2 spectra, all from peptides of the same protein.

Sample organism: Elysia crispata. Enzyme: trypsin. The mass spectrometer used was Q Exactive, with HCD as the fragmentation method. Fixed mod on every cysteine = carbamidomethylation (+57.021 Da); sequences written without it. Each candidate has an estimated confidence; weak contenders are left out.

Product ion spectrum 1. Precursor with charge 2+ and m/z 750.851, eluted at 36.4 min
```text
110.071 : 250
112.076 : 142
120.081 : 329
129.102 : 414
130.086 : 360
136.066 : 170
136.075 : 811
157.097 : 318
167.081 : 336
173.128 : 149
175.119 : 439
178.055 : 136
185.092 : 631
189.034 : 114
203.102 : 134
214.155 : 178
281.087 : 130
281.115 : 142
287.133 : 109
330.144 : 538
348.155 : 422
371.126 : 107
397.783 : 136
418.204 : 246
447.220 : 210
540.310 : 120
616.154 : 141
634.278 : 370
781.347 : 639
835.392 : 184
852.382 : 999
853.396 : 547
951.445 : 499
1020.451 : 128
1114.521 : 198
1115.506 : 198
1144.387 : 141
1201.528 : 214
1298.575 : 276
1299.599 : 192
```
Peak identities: 120.081 is Imm-F; 136.075 is Imm-Y; 175.119 is y1; 185.092 is b2-18; 203.102 is b2; 287.133 is y2-17; 330.144 is internal PSY-18; 348.155 is internal PSY; 418.204 is y3; 447.220 is internal PSYV; 634.278 is y5; 781.347 is y6; 852.382 is y7; 951.445 is y8; 1114.521 is y9
Best candidate: TTPSYVAFTDNER, near certain

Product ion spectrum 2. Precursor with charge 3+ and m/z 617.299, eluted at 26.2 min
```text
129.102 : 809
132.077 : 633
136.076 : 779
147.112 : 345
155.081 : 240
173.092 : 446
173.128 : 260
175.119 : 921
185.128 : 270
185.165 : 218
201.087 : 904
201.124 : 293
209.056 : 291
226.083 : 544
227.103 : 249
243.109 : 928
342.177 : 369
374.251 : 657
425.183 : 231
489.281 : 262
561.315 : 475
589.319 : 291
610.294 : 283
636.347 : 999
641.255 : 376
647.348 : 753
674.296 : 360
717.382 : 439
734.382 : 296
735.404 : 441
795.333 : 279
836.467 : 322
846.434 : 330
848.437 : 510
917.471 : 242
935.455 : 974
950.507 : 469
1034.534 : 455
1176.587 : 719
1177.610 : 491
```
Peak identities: 175.119 is y1; 226.083 is b2-17; 243.109 is b2; 342.177 is b3; 374.251 is y3; 489.281 is y4; 610.294 is b6-64; 636.347 is y5; 674.296 is b6; 836.467 is y7; 950.507 is y8
Best candidate: NQVAM(+15.99)NPENTVFDAKR, near certain

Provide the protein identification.
Heat shock protein 70 (RRG08_009149, A0AAE1CSZ0).

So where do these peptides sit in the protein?
TTPSYVAFTDNER (37-49), NQVAMNPENTVFDAKR (57-72).

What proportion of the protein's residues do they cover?
covered=29; length=648 residues; coverage=4%